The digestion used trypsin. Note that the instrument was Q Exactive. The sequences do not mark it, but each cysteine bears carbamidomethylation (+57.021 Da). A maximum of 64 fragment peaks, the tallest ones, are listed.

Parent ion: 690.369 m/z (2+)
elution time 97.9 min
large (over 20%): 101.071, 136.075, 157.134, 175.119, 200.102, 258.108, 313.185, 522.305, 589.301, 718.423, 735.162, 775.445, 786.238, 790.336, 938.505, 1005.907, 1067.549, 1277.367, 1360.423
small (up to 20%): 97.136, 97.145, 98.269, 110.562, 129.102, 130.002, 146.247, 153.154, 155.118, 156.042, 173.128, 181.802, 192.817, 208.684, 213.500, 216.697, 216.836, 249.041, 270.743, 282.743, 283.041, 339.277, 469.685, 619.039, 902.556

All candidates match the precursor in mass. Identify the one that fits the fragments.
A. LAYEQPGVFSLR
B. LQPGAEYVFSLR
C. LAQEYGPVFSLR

Final answer: C, LAQEYGPVFSLR. b and y ion matches: 3 for A, 2 for B and 7 for C.

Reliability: very strong, 99%
Ion assignments:
m/z 101.071: immonium Q
m/z 136.075: immonium Y
m/z 157.134: a2
m/z 175.119: y1
m/z 313.185: b3
m/z 522.305: y4
m/z 589.301: y10-18(2+)
m/z 718.423: y6
m/z 775.445: y7
m/z 938.505: y8
m/z 1067.549: y9